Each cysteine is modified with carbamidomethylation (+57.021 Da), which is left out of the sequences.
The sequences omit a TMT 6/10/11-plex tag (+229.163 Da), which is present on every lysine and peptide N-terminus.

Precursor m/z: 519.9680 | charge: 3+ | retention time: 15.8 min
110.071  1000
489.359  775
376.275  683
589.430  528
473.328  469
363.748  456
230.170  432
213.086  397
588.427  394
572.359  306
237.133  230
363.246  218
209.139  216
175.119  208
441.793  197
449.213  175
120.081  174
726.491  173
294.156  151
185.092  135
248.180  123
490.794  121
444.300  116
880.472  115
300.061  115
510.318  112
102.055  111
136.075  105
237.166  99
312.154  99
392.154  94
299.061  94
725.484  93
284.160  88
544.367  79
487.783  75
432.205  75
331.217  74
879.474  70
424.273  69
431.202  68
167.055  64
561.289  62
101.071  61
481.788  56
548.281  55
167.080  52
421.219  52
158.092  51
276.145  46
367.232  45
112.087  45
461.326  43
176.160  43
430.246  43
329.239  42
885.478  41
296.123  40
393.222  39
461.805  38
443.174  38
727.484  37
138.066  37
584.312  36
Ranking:
#1 TLQPSEEAPK [confident]
Mods: only the fixed ones
Calculated monoisotopic mass: 1556.8816 Da
Intensity explained: 24%
Cleavages seen: 7 of 9
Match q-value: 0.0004
Protein match: Bromodomain PHD finger transcription factor (BPTF, A0A8V1AHH6)
Order taken from the database: P4-E6
Peak identities:
m/z 101.071: Imm-Q
m/z 102.055: Imm-E
m/z 230.170: intact tag
m/z 237.166: y(2)^2
m/z 331.217: b(1)
m/z 376.275: y(1)
m/z 444.300: b(2)
m/z 473.328: y(2)
m/z 544.367: y(3)
m/z 572.359: b(3)
m/z 885.478: b(6)

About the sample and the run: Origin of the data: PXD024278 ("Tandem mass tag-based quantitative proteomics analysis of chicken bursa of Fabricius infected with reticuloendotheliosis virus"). This sample is of Gallus gallus origin. Sample conditions: strain: specific-pathogen-free chicken; material: bursa of Fabricius; fraction: 5. Protease for the digest: trypsin. Fragmentation by HCD; spectra measured on Q Exactive Plus.